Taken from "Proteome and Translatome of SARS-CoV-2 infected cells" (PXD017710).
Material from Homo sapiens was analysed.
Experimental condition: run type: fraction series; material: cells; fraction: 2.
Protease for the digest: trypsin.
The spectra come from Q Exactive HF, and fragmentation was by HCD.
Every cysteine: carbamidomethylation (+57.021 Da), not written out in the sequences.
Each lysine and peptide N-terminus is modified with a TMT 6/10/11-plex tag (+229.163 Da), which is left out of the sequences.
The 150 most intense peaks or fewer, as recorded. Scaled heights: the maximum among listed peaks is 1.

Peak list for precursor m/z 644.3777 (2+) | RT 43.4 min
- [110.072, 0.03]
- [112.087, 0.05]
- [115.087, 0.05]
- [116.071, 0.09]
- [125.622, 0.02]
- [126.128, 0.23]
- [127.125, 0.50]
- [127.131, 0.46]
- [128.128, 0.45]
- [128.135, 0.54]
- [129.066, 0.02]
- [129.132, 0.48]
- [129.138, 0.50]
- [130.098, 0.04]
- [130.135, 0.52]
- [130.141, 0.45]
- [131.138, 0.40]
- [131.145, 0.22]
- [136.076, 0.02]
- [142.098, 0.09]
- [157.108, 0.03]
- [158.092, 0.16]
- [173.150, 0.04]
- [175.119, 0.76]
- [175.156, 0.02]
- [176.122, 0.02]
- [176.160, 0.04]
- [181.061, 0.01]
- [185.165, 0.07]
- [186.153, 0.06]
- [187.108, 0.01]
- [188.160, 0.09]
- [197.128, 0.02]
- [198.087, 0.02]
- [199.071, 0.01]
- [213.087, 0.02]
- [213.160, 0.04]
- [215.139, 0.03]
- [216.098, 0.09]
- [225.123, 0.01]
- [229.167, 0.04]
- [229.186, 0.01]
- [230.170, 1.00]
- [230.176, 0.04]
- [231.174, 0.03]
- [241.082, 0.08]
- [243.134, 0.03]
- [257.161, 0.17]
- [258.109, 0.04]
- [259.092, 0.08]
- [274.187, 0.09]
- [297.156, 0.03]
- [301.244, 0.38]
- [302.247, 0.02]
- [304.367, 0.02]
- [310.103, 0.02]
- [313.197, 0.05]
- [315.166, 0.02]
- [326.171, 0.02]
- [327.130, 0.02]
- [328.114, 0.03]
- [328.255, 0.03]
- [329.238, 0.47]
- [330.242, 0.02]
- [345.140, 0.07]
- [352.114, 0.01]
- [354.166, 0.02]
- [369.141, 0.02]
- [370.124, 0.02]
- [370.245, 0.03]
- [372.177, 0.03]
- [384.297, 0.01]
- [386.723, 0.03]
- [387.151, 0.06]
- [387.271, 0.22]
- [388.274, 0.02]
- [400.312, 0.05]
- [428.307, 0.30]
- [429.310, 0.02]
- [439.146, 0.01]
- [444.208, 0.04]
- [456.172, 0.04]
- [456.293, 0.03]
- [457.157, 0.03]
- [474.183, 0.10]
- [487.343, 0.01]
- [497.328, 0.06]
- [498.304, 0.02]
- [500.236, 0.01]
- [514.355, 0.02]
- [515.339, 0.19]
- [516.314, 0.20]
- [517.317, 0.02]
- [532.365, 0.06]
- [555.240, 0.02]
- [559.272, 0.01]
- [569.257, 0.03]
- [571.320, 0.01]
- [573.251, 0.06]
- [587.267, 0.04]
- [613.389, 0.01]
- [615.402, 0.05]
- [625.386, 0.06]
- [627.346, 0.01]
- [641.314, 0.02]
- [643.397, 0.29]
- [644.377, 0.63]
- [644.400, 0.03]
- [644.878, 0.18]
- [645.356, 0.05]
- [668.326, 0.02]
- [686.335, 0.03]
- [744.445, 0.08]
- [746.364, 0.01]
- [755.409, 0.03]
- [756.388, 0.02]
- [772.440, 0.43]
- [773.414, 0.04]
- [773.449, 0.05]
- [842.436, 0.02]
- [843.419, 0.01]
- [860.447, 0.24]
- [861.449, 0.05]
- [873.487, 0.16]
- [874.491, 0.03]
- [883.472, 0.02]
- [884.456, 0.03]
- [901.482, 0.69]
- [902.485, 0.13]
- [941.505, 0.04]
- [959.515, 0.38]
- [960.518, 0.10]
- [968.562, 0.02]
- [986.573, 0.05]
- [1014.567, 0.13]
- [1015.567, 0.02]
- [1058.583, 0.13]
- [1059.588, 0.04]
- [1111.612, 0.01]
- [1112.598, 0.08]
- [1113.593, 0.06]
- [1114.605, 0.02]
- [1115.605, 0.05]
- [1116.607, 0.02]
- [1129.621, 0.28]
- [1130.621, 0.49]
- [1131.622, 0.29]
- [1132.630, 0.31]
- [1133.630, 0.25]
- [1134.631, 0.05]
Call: VVSQEEIVR
Probability: 99%
Other possibilities: n/a
Mods: only the fixed ones | Elemental formula: C53[13C]4H99N14[15N]O18 | Calculated monoisotopic mass: 1286.7397 Da | Mass error: +0.9 ppm | Share of listed intensity explained: 77% | Cleavages seen: 7 of 8 | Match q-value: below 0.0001 | Source protein: ATP-dependent translocase ABCB1 (ABCB1, P08183) | Position in protein: 1139-1147 | Organism: Homo sapiens | Precursor neutral mass: 1286.741 Da
Peak annotations: 112.087 -> immonium R-NH3; 126.128 -> reporter; 127.125 -> reporter; 127.131 -> reporter; 128.128 -> reporter; 128.135 -> reporter; 129.132 -> reporter; 129.138 -> reporter; 130.135 -> reporter; 130.141 -> reporter; 131.138 -> reporter; 131.145 -> reporter; 157.108 -> y1-H2O; 158.092 -> y1-NH3; 175.119 -> y1; 176.122 -> y1 13C; 185.165 -> int IV-CO; 187.108 -> int VS; 198.087 -> int SQ-H2O; 213.160 -> int IV; 215.139 -> int EI-CO; 216.098 -> int SQ; 225.123 -> int EI-H2O; 230.170 -> cleaved tag; 231.174 -> cleaved tag 13C; 241.082 -> int EE-H2O; 243.134 -> int EI; 257.161 -> y2-NH3; 258.109 -> int QE; 259.092 -> int EE; 274.187 -> y2; 297.156 -> int VSQ-H2O; 301.244 -> a1; 302.247 -> a1 13C; 315.166 -> int VSQ; 327.130 -> int SQE-H2O; 329.238 -> b1; 330.242 -> b1 13C; 345.140 -> int SQE; 354.166 -> int EEI-H2O; 369.141 -> int QEE-H2O; 370.245 -> y3-NH3; 372.177 -> int EEI; 387.151 -> int QEE; 387.271 -> y3; 388.274 -> y3 13C; 400.312 -> a2; 428.307 -> b2; 429.310 -> b2 13C; 444.208 -> int VSQE; 474.183 -> int SQEE; 487.343 -> a3; 497.328 -> b3-H2O; 498.304 -> y4-H2O; 500.236 -> int QEEI; 515.339 -> b3; 516.314 -> y4; 517.317 -> y4 13C; 625.386 -> b4-H2O; 627.346 -> y5-H2O; 644.377 -> prec^2; 644.878 -> prec^2 13C; 744.445 -> a5; 755.409 -> b5-NH3; 756.388 -> y6-NH3; 772.440 -> b5; 773.414 -> y6; 773.449 -> b5 13C; 842.436 -> y7-H2O; 843.419 -> y7-NH3; 860.447 -> y7; 861.449 -> y7 13C; 873.487 -> a6; 874.491 -> a6 13C; 883.472 -> b6-H2O; 884.456 -> b6-NH3; 901.482 -> b6; 902.485 -> b6 13C; 941.505 -> y8-H2O; 959.515 -> y8; 960.518 -> y8 13C; 986.573 -> a7; 1014.567 -> b7; 1015.567 -> b7 13C